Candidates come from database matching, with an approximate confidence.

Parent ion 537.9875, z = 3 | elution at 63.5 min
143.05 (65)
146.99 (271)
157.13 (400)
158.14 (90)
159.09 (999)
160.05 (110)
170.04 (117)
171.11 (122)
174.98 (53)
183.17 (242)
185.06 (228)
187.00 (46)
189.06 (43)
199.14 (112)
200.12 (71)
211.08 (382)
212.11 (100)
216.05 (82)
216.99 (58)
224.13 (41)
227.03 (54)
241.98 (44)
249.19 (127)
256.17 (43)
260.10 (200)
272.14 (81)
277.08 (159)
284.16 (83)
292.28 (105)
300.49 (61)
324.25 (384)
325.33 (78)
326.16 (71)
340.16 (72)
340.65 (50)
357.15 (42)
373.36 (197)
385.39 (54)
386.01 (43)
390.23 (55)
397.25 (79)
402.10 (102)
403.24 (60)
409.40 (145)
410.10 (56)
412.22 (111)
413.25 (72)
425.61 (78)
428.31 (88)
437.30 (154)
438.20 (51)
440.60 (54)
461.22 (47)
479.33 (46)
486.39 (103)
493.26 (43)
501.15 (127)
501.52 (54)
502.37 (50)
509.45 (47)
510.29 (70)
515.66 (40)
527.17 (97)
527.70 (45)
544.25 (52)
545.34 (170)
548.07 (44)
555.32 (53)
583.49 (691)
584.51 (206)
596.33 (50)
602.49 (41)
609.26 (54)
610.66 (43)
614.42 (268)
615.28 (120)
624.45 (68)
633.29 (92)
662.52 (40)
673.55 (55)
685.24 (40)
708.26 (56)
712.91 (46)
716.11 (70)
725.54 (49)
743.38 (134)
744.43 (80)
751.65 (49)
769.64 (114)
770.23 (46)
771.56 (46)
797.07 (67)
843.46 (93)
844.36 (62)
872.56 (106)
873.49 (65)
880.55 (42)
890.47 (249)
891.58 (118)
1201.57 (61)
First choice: VAKLDTSQWPLLLK [confident, 99%]
Modifications: none
Elemental formula: C76H126N18O20
Calculated monoisotopic mass: 1610.9396 Da
Matched intensity: 32%
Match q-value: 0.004
From protein: H/ACA ribonucleoprotein complex subunit DKC1 (DKC1, O60832)
Protein positions: 44-57
Protein's organism: Homo sapiens
Neutral mass: 1610.941 Da
Residues the ladder does not order: V1-A2, K3-L4, T6-Q8
Annotation: 159.09: imm W; 583.49: y(5); 146.99: y(1); 584.51: y(5) isotope; 260.10: y(2); 373.36: y(3); 171.11: b(2); 769.64: y(6); 412.22: b(4); 292.28: y(5)^2; 486.39: y(4); 527.17: b(5); 843.46: b(8); 510.29: b(5)-NH3; 143.05: a(2); 844.36: b(8) isotope

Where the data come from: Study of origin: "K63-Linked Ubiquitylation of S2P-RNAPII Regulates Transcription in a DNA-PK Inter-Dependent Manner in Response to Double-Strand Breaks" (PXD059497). The sample was taken from Homo sapiens. Conditions of this sample: strain: U2OS; material: cell lysate immunoprecipitate; treatment: neocarzinostatin; time: 2 h; antibody: S2P-RNAPII; extract: immunoprecipitation, on-bead digestion. Peptides were generated by digestion with trypsin. The instrument in this experiment was Orbitrap Fusion Lumos; ions were fragmented by HCD. Expect fragment mass errors of up to 0.5 m/z.